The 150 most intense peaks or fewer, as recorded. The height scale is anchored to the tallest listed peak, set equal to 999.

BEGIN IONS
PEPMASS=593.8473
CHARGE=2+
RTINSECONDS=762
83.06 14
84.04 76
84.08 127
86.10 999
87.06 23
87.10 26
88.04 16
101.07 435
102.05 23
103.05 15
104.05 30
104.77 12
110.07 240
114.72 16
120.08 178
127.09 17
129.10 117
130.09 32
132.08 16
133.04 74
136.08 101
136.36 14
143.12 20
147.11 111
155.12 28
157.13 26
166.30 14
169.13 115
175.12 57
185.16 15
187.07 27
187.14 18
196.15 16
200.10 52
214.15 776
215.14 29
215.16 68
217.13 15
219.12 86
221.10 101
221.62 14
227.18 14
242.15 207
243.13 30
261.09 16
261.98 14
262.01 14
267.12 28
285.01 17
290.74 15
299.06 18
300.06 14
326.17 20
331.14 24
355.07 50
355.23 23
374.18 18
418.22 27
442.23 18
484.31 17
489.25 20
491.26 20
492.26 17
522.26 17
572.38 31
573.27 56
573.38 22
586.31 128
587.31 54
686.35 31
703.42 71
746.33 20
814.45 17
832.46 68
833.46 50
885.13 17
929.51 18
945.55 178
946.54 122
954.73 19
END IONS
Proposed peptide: (+57.02)-AILEMAQLIK (70%)
Fragment annotation: y_1 at 147.11, y_5 at 572.38, y_6 at 703.42, y_7 at 832.46, y_8 at 945.55, b_2 at 242.15, b_3 at 355.23, b_6 at 686.35, y_1-H2O at 129.10, y_1-NH3 at 130.09, y_4-NH3 at 484.31, y_7-H2O at 814.45, a_1 at 101.07, a_2 at 214.15, internal AQ at 200.10, internal LE-CO at 215.14, internal IL at 227.18, internal LE at 243.13, internal EM at 261.09, internal MAQ at 331.14, internal LEM at 374.18, imm. E-H2O at 84.04, imm. K-NH3 at 84.08, imm. L/I at 86.10, imm. E at 102.05, imm. M at 104.05, imm. L/I iso1 at 87.10, a_2 iso1 at 215.16, y_5 iso1 at 573.38, y_7 iso1 at 833.46

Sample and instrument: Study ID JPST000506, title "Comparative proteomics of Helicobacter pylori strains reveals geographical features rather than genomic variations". Experimental condition: organism: Helicobacter pylori. The peptides come from proteins digested with trypsin.